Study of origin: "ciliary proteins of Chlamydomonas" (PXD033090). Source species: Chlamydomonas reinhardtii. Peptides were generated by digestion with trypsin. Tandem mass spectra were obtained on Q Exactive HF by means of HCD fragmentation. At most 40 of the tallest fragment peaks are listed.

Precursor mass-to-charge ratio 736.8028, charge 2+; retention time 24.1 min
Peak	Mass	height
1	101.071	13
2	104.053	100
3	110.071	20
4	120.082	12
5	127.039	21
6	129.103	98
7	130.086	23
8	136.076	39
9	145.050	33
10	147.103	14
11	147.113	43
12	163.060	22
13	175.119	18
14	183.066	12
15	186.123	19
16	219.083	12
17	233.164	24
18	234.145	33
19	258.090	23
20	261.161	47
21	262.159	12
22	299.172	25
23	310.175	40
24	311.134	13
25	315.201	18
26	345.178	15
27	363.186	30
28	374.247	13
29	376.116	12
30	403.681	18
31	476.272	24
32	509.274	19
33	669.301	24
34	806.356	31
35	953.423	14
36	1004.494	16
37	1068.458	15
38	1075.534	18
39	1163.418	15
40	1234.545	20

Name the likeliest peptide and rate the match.
GSMEDFHC[Carbamidomethyl]AQYK (confidence 99%)

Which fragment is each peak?
104.053 is immonium M; 129.103 is y1-H2O; 147.113 is y1; 310.175 is y2; 136.076 is immonium Y; 806.356 is y6; 669.301 is y5; 258.090 is b3-H2O; 130.086 is y1-NH3; 110.071 is immonium H; 509.274 is y4; 403.681 is y6²⁺; 1068.458 is y8; 1163.418 is b10; 953.423 is y7; 101.071 is immonium Q; 376.116 is internal-MED; 120.082 is immonium F

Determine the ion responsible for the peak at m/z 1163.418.
m/z: 1163.418 | Ion: b10 | Description: the first 10 residues (GSMEDFHCAQ), charge 1+

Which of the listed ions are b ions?
b10.

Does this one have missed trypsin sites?
Missed cleavages: none.

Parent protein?
protein-serine/threonine phosphatase (CHLRE_12g529150v5, A0A2K3D4N8), residues 35 to 46.